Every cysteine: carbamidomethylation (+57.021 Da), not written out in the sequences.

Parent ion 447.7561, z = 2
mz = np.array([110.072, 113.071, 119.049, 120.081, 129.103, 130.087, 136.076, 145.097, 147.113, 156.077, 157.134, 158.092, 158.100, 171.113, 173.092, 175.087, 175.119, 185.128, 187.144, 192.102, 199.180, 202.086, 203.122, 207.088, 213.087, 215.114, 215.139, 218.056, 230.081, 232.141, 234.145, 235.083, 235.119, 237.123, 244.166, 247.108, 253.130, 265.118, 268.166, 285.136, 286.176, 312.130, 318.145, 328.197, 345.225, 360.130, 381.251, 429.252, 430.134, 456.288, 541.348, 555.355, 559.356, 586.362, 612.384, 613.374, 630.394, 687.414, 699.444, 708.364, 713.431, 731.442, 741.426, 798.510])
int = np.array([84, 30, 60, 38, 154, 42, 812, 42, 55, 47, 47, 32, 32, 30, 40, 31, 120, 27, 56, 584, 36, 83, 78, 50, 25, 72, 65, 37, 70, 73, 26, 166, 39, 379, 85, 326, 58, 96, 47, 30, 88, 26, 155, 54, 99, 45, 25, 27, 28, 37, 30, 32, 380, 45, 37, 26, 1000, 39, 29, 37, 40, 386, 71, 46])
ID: YTALTIGR
Match probability: 99%
Elemental formula: C40H67N11O12; Calculated mass: 893.4971 Da; Share of listed intensity explained: 65%; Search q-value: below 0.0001; Precursor neutral mass: 893.498 Da; Stretches of unproven order: L4-T5
Assigned peaks: 136.076 -> imm(Y), 145.097 -> int(TA-CO), 157.134 -> int(AL-CO), 158.092 -> y1-NH3, 171.113 -> int(IG), 173.092 -> int(TA), 175.119 -> y1, 185.128 -> int(AL), 187.144 -> int(LT-CO), 215.114 -> y2-NH3, 215.139 -> int(LT), 232.141 -> y2, 237.123 -> a2, 247.108 -> b2-H2O, 265.118 -> b2, 268.166 -> int(TAL-H2O), 286.176 -> int(TAL), 318.145 -> b3-H2O, 328.197 -> y3-NH3, 345.225 -> y3, 541.348 -> y5-H2O, 559.356 -> y5, 612.384 -> y6-H2O, 630.394 -> y6, 713.431 -> y7-H2O, 731.442 -> y7

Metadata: The sample is from Helicobacter cinaedi CCUG 18818 = ATCC BAA-847. Sample details: strain: ATCC BAA-847. Protease: trypsin. Mass spectrometer: Q Exactive HF.